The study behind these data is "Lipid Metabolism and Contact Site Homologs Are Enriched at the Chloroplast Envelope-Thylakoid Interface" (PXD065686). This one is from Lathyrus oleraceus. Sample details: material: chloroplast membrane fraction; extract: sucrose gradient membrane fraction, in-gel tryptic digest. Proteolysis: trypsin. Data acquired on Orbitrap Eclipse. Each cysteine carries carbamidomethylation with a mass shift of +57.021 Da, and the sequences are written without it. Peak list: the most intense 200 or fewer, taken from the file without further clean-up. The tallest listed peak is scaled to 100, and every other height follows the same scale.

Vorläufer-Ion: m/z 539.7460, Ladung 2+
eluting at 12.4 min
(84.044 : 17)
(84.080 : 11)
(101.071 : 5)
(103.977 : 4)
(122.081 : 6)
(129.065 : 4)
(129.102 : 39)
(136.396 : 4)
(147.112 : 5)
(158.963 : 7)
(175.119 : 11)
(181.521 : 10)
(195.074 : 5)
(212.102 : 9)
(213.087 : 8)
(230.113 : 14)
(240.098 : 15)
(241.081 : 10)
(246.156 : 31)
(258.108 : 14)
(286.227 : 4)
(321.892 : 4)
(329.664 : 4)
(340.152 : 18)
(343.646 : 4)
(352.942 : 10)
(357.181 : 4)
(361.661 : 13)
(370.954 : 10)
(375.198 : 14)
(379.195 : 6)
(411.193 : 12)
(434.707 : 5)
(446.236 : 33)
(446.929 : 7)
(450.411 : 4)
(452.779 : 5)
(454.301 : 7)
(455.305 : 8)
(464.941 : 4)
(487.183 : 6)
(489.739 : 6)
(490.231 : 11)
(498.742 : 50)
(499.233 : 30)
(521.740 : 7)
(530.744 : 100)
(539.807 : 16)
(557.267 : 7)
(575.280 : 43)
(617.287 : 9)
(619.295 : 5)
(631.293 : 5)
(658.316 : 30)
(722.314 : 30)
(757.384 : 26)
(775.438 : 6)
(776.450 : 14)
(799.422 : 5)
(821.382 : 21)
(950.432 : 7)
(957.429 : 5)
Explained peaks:
175.119	y1
246.156	y2
375.198	y3
446.236	y4
575.280	y5
722.314	y6
361.661	y6++
821.382	y7
411.193	y7++
950.432	y8
258.108	b2
357.181	b3
557.267	y5-H2O
658.316	y6-CH4SO
329.664	y6-CH4SO++
757.384	y7-CH4SO
379.195	y7-CH4SO++
240.098	b2-H2O
241.081	b2-NH3
340.152	b3-NH3
487.183	b4-NH3
101.071	a1
230.113	a2
530.744	p-H2O++
84.044	imm(E-H2O)
Peptide: QEVM(+15.99)EAEAR [secure]
Mods: oxidation on M4
Monoisotopic mass: 1077.4761 Da
Mass error: +1.3 ppm
From protein: Photosynthetic NDH subunit of subcomplex B 4, chloroplastic (KIW84_055528, A0A9D5AJV8)
Taxon: Pisum sativum
Measured neutral mass: 1077.477 Da